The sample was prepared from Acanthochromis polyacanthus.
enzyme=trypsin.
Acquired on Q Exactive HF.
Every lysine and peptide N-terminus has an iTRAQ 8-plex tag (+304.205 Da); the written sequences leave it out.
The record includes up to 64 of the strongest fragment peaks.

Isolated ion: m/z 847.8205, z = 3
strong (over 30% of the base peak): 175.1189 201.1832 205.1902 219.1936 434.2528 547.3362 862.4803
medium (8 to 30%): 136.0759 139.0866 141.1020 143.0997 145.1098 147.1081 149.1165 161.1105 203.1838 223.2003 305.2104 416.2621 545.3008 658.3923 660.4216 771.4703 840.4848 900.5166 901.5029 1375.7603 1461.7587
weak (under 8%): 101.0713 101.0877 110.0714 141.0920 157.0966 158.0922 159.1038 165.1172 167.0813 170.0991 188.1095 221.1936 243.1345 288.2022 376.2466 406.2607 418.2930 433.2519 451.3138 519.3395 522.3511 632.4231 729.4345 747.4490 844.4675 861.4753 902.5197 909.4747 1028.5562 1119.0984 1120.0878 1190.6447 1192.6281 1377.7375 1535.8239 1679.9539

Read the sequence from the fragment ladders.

Precursor m/z = 847.8205, charge = 3+, neutral mass = 2540.440 Da.

Stepping through the y ions from the C-terminus, beginning from water plus a proton (19.018):
y1 175.1189: +156.1011 = R
y2 288.2022: +113.0833 = L/I
y3 416.2621: +128.0599 = Q
y4 545.3008: +129.0387 = E
y5 658.3923: +113.0915 = L/I
y6 771.4703: +113.0780 = L/I
y7 900.5166: +129.0463 = E
y? 1679.9539: +779.4373 = a stretch of undetermined residues
Last y ion to MH+: 861.49 = a stretch of undetermined residues

b ladder as read from the N-terminus, with a proton (1.007) as the base:
b1 434.2528: +433.2455 = E with the terminal +304.21
b2 547.3362: +113.0834 = L/I
b3 660.4216: +113.0854 = L/I
b4 747.4490: +87.0274 = S
b5 862.4803: +115.0313 = D

These steps get as far as ELLSD{779.4373}ELLEQLR, leaving the gaps open. L is written for L/I.

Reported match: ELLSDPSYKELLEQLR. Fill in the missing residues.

779.4373: PSYK(itraq8), 779.448 by calculation
The whole peptide comes to 2540.431 Da, against 2540.440 measured.

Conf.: firm, 99%
Peak assignments: {"175.12": "y1+", "288.20": "y2+", "416.26": "y3+", "545.30": "y4+", "658.39": "y5+", "771.47": "y6+", "900.52": "y7+", "1679.95": "y11+", "840.48": "y11++", "434.25": "b1+", "547.34": "b2+", "660.42": "b3+", "747.45": "b4+", "862.48": "b5+", "158.09": "y1-NH3+", "729.43": "b4-H2O+", "844.47": "b5-H2O+", "1028.56": "b7-H2O+", "1119.10": "b14-NH3++", "406.26": "a1+", "519.34": "a2+", "632.42": "a3+", "243.13": "internal EL", "101.07": "immonium Q", "136.08": "immonium Y", "305.21": "cleaved tag"}